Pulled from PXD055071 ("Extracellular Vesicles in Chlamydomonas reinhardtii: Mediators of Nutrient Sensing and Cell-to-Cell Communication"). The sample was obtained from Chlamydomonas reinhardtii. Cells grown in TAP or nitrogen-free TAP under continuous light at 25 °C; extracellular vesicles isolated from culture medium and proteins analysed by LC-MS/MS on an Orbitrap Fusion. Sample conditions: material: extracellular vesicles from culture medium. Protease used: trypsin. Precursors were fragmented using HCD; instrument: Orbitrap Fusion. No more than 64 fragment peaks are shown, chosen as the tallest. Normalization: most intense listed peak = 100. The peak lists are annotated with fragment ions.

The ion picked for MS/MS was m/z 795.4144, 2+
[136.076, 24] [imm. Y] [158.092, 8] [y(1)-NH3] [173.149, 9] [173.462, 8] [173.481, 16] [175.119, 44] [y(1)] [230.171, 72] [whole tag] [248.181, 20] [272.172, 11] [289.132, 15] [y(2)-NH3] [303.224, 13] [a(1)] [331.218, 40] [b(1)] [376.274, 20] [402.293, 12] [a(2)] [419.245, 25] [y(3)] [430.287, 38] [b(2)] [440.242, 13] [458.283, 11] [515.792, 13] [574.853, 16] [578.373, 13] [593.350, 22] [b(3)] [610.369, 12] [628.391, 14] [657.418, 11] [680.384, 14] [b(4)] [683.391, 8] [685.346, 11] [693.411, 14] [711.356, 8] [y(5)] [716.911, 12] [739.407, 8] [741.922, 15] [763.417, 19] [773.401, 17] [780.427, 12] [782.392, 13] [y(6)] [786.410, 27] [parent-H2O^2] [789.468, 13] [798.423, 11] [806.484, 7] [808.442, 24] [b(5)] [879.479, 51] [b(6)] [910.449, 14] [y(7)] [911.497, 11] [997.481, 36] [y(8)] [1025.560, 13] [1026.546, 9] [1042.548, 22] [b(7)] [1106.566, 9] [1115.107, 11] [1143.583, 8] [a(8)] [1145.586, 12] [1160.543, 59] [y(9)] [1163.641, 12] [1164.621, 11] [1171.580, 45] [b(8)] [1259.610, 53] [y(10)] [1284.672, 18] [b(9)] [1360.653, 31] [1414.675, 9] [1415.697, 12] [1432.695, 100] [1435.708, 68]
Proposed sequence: (+229.16)-TVYSQAYELMR
Certainty: near certain
Alternative assignments: nothing close
Chemical formula: C68[13C]4H113N16[15N]O21S
Monoisotopic mass: 1588.8122 Da
Explained intensity: 52%
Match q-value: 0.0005
Source protein: SAM domain-containing protein (CHLRE_10g419950v5, A0A2K3D937)
Position in protein: 362-372
Taxon: Chlamydomonas reinhardtii
Neutral mass: 1588.814 Da
Order taken from the database: none